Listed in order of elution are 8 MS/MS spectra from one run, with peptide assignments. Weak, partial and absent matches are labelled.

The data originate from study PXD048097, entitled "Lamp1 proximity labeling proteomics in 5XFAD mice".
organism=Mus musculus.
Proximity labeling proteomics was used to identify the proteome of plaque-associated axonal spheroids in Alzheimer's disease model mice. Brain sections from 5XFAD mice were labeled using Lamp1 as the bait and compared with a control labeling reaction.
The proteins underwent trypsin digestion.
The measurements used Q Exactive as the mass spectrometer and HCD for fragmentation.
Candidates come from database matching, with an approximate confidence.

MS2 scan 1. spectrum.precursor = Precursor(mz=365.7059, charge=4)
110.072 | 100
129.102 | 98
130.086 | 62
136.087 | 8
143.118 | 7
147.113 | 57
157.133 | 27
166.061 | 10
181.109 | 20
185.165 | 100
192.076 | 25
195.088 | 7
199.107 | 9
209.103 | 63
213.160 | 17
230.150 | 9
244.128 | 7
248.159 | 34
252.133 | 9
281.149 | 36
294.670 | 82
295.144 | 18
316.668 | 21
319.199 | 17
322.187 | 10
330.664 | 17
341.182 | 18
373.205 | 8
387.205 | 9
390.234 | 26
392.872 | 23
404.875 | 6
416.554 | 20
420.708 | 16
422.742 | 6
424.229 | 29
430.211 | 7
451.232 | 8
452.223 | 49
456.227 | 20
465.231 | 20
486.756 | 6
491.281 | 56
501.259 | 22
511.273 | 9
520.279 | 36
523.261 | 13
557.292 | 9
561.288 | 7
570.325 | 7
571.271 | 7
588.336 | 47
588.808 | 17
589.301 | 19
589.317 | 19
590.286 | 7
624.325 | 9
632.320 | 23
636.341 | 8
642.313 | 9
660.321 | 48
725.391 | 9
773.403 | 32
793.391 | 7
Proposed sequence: VIAHGK(+14.02)DHPTAATK 80%; VIAHGKD(+14.02)HPTAATK 5%; something else 15%
The site of the modification is ambiguous.
Interpreted peaks for the leading candidate: 147.113 y1 | 248.159 y2 | 319.199 y3 | 390.234 y4 | 491.281 y5 | 588.336 y6 | 294.670 y6++ | 725.391 y7 | 420.708 y8++ | 520.279 y10++ | 588.808 y11++ | 392.872 y11+++ | 624.325 y12++ | 416.554 y12+++ | 213.160 b2 | 129.102 y1-H2O | 130.086 y1-NH3 | 230.150 y2-H2O | 373.205 y4-NH3 | 570.325 y6-H2O | 511.273 y10-H2O++ | 185.165 a2 | 181.109 internal-AH-CO | 195.088 internal-HG | 199.107 internal-PT | 209.103 internal-AH | 244.128 internal-TAA | 322.187 internal-IAH | 341.182 internal-PTAA | 452.223 internal-HGK(+14.02)D | 110.072 imm H

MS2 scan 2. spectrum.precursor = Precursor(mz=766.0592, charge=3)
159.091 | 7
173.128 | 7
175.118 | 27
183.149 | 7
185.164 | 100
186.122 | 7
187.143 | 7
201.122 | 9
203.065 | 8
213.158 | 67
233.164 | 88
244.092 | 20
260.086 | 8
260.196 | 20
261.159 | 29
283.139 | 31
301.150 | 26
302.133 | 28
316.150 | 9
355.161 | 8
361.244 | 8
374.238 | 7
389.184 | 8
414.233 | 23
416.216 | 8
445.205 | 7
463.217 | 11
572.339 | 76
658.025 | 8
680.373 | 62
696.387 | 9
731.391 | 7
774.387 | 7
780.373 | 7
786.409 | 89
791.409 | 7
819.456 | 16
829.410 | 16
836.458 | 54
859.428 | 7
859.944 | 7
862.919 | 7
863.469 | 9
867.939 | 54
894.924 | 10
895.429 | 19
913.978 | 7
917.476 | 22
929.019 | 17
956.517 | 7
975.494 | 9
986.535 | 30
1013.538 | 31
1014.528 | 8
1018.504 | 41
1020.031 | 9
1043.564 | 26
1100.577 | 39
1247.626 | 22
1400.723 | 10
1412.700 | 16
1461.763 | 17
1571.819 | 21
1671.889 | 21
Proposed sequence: FLSDVYPDGFK(+14.02)GHTLTLSER 40%; something else 60%
Interpreted peaks: 175.118 y1 | 819.456 y7 | 956.517 y8 | 1013.538 y9 | 680.373 y12++ | 1571.819 y14 | 786.409 y14++ | 867.939 y15++ | 917.476 y16++ | 1018.504 y18++ | 261.159 b2 | 463.217 b4 | 859.428 y15-NH3++ | 445.205 b4-H2O | 233.164 a2 | 302.133 internal-SDV | 316.150 internal-LSD

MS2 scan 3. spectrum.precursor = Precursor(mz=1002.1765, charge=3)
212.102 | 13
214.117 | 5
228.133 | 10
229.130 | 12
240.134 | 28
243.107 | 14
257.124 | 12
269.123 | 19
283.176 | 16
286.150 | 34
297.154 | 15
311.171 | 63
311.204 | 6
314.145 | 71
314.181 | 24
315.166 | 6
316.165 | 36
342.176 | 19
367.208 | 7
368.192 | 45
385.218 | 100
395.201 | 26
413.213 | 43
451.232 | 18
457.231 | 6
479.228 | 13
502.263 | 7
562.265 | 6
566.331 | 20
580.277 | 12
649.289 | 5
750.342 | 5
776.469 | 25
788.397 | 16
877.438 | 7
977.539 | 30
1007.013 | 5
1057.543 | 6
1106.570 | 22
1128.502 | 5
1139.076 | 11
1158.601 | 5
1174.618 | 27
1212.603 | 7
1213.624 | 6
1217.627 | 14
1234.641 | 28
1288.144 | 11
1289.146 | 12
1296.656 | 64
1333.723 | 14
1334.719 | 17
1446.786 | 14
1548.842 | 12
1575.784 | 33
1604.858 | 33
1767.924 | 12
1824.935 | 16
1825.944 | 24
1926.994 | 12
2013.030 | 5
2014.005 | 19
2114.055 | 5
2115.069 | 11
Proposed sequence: AGGAGVPAFYTSTGYGTLVQEGGSPIK(+14.02)YNK 80%; AGGAGVPAFYTSTGYGTLVQEGGSPIKYNK(+14.02) 5%; something else 15%
The site of the modification is ambiguous.
Interpreted peaks for the leading candidate: 566.331 y4 | 776.469 y6 | 977.539 y9 | 1106.570 y10 | 1234.641 y11 | 1333.723 y12 | 1446.786 y13 | 1604.858 y15 | 1767.924 y16 | 1824.935 y17 | 2013.030 y19 | 1007.013 y19++ | 2114.055 y20 | 1057.543 y20++ | 1139.076 y21++ | 1212.603 y22++ | 1296.656 y24++ | 257.124 b4 | 314.145 b5 | 413.213 b6 | 1217.627 y11-NH3 | 1288.144 y24-NH3++ | 395.201 b6-H2O | 229.130 a4 | 286.150 a5 | 385.218 a6 | 228.133 internal-AGV | 243.107 internal-GGAG | 316.165 internal-PAF | 479.228 internal-PAFY | 580.277 internal-PAFYT | 1334.719 y12 M+1 | 1825.944 y17 M+1 | 2115.069 y20 M+1

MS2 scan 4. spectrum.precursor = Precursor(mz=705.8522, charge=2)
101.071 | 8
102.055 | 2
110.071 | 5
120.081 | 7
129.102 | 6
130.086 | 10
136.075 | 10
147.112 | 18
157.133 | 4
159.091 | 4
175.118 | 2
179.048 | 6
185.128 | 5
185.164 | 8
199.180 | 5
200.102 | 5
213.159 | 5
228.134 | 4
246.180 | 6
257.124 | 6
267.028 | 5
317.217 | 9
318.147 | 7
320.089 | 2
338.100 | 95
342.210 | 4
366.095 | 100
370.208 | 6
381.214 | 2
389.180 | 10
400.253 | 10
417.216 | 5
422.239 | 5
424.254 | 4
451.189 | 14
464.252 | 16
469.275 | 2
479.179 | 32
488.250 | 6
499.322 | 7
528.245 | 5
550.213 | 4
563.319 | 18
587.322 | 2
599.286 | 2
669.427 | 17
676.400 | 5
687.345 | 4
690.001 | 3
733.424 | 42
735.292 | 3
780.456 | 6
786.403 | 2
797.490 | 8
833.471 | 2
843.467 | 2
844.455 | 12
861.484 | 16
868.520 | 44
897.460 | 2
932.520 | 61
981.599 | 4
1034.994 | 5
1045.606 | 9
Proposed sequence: C(+47.98)DVIAQGIVM(+15.99)AVK 85%; something else 15%
Interpreted peaks: 147.112 y1 | 246.180 y2 | 317.217 y3 | 464.252 y4 | 563.319 y5 | 676.400 y6 | 733.424 y7 | 861.484 y8 | 932.520 y9 | 1045.606 y10 | 267.028 b2 | 366.095 b3 | 479.179 b4 | 550.213 b5 | 735.292 b7 | 129.102 y1-H2O | 130.086 y1-NH3 | 400.253 y4-CH4SO | 499.322 y5-CH4SO | 669.427 y7-CH4SO | 797.490 y8-CH4SO | 844.455 y8-NH3 | 868.520 y9-CH4SO | 981.599 y10-CH4SO | 338.100 a3 | 157.133 internal-IA-CO | 185.128 internal-IA | 185.164 internal-VI-CO | 200.102 internal-AQ | 213.159 internal-VI | 257.124 internal-AQG | 318.147 internal-VM(+15.99)A | 370.208 internal-IAQG | 417.216 internal-GIVM(+15.99) | 101.071 imm Q

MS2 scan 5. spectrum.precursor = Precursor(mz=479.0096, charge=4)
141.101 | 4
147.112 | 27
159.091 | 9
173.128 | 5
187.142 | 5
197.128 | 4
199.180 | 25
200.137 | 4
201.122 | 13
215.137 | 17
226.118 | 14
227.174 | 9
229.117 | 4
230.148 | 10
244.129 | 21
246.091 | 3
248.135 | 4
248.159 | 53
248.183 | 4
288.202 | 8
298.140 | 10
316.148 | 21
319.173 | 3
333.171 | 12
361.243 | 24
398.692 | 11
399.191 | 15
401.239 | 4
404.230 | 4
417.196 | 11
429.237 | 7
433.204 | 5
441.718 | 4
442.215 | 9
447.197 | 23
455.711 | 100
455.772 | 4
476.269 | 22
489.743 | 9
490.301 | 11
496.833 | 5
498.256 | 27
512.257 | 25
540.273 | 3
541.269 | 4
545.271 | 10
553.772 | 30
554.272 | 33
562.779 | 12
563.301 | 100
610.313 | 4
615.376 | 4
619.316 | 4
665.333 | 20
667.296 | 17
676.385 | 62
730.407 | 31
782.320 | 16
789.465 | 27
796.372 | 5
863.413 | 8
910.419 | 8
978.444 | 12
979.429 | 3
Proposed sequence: KN(+0.98)GGLGHMNITLLSDITK 95%
Interpreted peaks: 147.112 y1 | 248.159 y2 | 361.243 y3 | 476.269 y4 | 563.301 y5 | 676.385 y6 | 789.465 y7 | 244.129 b2 | 665.333 b7 | 333.171 b7++ | 796.372 b8 | 398.692 b8++ | 910.419 b9 | 455.711 b9++ | 512.257 b10++ | 562.779 b11++ | 619.316 b12++ | 230.148 y2-H2O | 226.118 b2-H2O | 447.197 b9-NH3++ | 553.772 b11-H2O++ | 610.313 b12-H2O++ | 173.128 internal-LS-CO | 187.142 internal-IT-CO | 197.128 internal-IT-H2O | 199.180 internal-LL-CO | 201.122 internal-LS | 215.137 internal-IT | 227.174 internal-LL | 229.117 internal-DI | 246.091 internal-MN | 298.140 internal-LSD-H2O | 316.148 internal-LSD | 417.196 internal-SDIT | 554.272 b11-H2O++ M+1

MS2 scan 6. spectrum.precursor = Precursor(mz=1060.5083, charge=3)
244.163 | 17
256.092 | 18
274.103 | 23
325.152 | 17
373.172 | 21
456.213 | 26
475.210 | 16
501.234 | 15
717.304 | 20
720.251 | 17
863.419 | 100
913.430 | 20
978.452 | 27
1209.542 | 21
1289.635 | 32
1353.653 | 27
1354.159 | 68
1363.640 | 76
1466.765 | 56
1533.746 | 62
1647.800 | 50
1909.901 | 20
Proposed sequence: EGSLSPASVSSDTLSDLGISGLQDGLAFHM(+31.99)R 35%; something else 65%
Interpreted peaks: 475.210 y3 | 863.419 y7 | 978.452 y8 | 1363.640 y12 | 1533.746 y14 | 1353.653 y26++ | 274.103 b3 | 256.092 b3-H2O | 456.213 b5-H2O | 373.172 internal-SDLG | 1354.159 y26++ M+1

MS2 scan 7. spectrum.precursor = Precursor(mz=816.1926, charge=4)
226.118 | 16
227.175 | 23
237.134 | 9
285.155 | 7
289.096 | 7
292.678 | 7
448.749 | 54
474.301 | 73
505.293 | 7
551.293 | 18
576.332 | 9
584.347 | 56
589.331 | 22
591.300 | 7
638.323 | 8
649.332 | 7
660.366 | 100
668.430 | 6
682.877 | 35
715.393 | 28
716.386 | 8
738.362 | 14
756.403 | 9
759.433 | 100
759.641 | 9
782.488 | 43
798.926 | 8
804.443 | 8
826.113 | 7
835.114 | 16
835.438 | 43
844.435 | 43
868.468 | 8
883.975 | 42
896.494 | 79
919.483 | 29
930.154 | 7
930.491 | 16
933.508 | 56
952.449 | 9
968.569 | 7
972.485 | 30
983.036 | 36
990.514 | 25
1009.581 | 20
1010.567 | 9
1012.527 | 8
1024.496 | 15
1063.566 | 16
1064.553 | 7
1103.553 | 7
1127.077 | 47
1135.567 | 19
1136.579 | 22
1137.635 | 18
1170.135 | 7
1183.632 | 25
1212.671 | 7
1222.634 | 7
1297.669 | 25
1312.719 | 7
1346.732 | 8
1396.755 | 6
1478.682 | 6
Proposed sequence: LIAEK(+14.02)VQAERPDTMLGVVC(+57.02)GALHVADVSLR 25%; something else 75%
Interpreted peaks: 474.301 y4 | 589.331 y5 | 660.366 y6 | 759.433 y7 | 896.494 y8 | 448.749 y8++ | 1009.581 y9 | 505.293 y9++ | 1137.635 y11 | 1297.669 y12 | 649.332 y12++ | 1012.527 y28+++ | 227.175 b2 | 668.430 b6 | 682.877 b12++ | 798.926 b14++ | 883.975 b16++ | 933.508 b17++ | 983.036 b18++ | 1127.077 b21++ | 1183.632 b22++ | 835.114 b23+++ | 930.154 b26+++ | 1346.732 b12-H2O | 237.134 internal-HV | 289.096 internal-C(+57.02)GA | 930.491 b26+++ M+1

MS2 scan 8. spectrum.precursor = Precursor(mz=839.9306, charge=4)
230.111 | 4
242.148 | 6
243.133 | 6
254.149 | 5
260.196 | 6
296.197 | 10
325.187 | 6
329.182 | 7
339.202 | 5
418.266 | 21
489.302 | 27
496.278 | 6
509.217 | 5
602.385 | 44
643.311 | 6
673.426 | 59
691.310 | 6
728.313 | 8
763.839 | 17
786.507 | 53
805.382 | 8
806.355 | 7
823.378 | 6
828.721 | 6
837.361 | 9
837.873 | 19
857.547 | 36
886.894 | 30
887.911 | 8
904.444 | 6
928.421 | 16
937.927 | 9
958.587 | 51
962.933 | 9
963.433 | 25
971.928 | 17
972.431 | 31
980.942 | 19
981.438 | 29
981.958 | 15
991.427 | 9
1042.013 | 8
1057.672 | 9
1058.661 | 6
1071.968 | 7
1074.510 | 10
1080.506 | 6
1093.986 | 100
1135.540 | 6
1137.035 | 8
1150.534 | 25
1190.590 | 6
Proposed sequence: N(+0.98)FTGRNDANPETHAFVTSPEIVTALAIAGTLK 45%; NFTGRN(+0.98)DANPETHAFVTSPEIVTALAIAGTLK 40%; NFTGRNDAN(+0.98)PETHAFVTSPEIVTALAIAGTLK 5%
The site of the modification is ambiguous.
Interpreted peaks for the leading candidate: 260.196 y2 | 418.266 y4 | 489.302 y5 | 602.385 y6 | 673.426 y7 | 786.507 y8 | 857.547 y9 | 958.587 y10 | 1057.672 y11 | 691.310 b6 | 806.355 b7 | 991.427 b9 | 728.313 b13++ | 763.839 b14++ | 837.361 b15++ | 886.894 b16++ | 980.942 b18++ | 1093.986 b20++ | 1150.534 b21++ | 928.421 b17-H2O++ | 971.928 b18-H2O++ | 972.431 b18-NH3++ | 963.433 a9 | 230.111 internal-AGT | 242.148 internal-IAG | 243.133 internal-EI | 981.438 b18++ M+1